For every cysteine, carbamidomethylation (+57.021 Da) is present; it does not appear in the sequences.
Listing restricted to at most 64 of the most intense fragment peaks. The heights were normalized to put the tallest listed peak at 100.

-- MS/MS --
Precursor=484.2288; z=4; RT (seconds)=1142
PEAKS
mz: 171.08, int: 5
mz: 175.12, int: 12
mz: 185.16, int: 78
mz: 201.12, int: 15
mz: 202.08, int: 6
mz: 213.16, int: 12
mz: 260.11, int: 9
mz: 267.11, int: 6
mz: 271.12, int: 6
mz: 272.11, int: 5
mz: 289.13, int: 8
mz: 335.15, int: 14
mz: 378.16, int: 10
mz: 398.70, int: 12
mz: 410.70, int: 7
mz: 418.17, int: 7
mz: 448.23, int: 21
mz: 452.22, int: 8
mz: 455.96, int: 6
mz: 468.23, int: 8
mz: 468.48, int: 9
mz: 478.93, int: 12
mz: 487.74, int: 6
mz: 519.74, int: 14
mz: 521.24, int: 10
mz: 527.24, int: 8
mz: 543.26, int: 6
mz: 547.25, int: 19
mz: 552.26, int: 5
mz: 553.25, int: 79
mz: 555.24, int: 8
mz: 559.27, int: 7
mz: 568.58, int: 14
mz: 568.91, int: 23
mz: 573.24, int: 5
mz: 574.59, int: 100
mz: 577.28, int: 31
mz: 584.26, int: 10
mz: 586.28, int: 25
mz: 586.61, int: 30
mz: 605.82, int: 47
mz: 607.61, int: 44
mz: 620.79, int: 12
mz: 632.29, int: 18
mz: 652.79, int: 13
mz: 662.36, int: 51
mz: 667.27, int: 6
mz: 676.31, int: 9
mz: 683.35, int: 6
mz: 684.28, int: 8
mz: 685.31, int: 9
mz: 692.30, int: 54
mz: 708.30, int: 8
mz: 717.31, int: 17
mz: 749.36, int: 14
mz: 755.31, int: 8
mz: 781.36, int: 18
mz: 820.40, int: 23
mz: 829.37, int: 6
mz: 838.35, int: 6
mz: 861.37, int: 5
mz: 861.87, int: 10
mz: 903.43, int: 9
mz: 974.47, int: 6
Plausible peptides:
  LVCKEHEAM(ox)KDELCR | 99%
Chemical formula: C78H132N24O27S3
Error: +0.3 ppm
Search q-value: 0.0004
From protein: Microfibrillar-associated protein 5 (MFAP5, Q13361)
Location: 127-141
Fragment assignments:
ion	m/z
y13+++	574.59
a2	185.16
y5	692.30
y14+++	607.61
y4	577.28
y6	820.40
y3	448.23
y12++	781.36
y11++	717.31
y2	335.15
y12-CH4SO++	749.36
y8++	519.74
y10++	652.79
y10-CH4SO++	620.79
b2	213.16
y1	175.12
y9++	584.26
y13++ isotope	861.87
y12+++	521.24
y11-CH4SO++	685.31
y7-CH4SO	903.43
internal VC	260.11
parent-CH4SO++++ isotope	468.48
internal CK	289.13
y11-H2O++	708.30
internal CKEH	555.24
parent-CH4SO++++	468.23
internal CKE	418.17
y4-H2O	559.27
y6++	410.70
y8-CH4SO	974.47
internal EH	267.11
y14++++	455.96
y13-CH4SO++	829.37
y8-CH4SO++	487.74
y9-CH4SO++	552.26
y13++	861.37

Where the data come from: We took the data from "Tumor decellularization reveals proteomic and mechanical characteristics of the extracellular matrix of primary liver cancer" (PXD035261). The origin of the sample is Homo sapiens. The enzyme used for digestion was trypsin. Note that the data were acquired on Orbitrap Fusion Lumos with HCD fragmentation.